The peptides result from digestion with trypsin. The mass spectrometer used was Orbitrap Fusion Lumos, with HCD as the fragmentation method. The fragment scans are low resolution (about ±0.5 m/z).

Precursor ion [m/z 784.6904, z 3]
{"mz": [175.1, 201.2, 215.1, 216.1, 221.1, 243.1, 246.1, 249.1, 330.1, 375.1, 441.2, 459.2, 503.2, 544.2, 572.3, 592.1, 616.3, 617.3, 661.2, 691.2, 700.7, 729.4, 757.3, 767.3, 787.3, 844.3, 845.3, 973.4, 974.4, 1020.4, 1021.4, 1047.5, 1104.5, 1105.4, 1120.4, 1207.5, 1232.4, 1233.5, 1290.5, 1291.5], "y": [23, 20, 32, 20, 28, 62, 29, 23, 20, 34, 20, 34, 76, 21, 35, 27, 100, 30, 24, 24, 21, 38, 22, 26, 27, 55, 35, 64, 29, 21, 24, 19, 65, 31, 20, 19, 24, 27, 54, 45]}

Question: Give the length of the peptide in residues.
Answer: Number of residues: 20.

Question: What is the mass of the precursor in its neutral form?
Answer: Applying (m/z − 1.00728) × 3 yields 2351.049 Da.

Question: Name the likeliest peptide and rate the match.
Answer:
- LETDISQM[Oxidation]QGEMEDILQEAR	0.90

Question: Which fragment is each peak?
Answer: 175.1 y_1; 246.1 y_2; 375.1 y_3; 503.2 y_4; 616.3 y_5; 729.4 y_6; 844.3 y_7; 973.4 y_8; 1104.5 y_9; 1233.5 y_10; 1290.5 y_11; 1120.4 y_19++; 243.1 b_2; 459.2 b_4; 572.3 b_5; 330.1 b_6++; 787.3 b_7; 441.2 b_4-H2O; 215.1 a_2; 544.2 a_5; 845.3 y_7 M+1; 974.4 y_8 M+1; 1105.4 y_9 M+1; 1291.5 y_11 M+1

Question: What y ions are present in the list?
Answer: y1, y2, y3, y4, y5, y6, y7, y8, y9, y10, y11 and y19.

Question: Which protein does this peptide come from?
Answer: Myosin-2 (MYH2, Q9UKX2), residues 1736 to 1755.

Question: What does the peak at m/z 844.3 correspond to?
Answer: m/z 844.3 is identified as y_7, representing the last 7 residues (DILQEAR), charge 1+.